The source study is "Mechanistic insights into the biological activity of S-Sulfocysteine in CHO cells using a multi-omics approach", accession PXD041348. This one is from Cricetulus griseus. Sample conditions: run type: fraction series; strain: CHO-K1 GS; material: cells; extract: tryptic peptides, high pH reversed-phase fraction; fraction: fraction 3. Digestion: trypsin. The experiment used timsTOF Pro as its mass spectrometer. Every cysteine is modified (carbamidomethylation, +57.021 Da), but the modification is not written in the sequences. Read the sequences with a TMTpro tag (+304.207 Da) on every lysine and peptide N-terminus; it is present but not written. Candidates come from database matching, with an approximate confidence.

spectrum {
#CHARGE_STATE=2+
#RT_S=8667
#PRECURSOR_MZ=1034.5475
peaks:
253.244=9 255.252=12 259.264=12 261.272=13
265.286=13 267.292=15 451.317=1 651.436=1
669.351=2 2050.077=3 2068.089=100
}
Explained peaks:
  2068.09 parent
  669.35 b3
  451.32 y1
  651.44 y3
Suggested sequence: NYSPYDMLESIK (confidence 0.90)
Error: -1.9 ppm; Share of listed intensity explained: 57%; Bonds covered: 3 of 11; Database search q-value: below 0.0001; Organism: Cricetulus griseus; Observed mass: 2067.080 Da; Order not fixed by the main ion series: N1-S3, P4-E9, S10-I11